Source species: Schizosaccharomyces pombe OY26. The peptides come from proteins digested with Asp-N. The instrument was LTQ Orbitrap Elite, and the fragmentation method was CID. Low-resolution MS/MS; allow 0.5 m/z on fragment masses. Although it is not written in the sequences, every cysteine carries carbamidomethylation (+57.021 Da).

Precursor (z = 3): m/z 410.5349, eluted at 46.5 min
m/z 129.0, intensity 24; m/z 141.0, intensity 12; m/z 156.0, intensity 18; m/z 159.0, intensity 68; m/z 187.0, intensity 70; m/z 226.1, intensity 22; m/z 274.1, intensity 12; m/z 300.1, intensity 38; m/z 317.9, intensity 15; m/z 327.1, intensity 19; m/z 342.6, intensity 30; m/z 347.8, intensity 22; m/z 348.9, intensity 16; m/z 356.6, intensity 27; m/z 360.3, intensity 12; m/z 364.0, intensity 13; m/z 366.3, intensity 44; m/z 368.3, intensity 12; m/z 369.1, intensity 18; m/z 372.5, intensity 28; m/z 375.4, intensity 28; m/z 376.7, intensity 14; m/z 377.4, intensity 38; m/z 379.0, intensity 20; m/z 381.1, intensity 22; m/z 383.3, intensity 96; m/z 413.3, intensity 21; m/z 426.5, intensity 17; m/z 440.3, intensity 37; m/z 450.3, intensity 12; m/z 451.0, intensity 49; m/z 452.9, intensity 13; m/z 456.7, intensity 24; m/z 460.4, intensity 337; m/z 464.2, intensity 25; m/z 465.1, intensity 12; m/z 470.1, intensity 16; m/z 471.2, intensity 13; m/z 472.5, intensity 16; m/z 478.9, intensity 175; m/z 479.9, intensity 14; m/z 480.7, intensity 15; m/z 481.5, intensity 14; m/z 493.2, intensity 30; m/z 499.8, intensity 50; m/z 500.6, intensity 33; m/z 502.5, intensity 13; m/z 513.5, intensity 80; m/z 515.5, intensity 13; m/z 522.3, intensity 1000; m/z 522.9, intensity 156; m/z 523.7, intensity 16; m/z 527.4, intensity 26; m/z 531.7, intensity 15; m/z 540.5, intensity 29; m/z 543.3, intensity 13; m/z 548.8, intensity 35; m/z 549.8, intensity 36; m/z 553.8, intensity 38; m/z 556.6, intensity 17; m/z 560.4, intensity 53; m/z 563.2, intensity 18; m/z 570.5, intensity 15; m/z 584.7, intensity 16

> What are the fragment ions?
ion	m/z
y3 +GSH	300.1
y4 +I	413.3
y5 +F	560.4
y9^2+	478.9
y10^2+ +S	522.3
b2 +DA	187.0
y10-18^2+	513.5
a2	159.0

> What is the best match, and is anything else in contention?
DASGNPKFIGSH
Estimated confidence: 99%
Close rivals: none close

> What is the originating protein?
Diphosphomevalonate decarboxylase (mvd1, O13963), residues 382 to 393.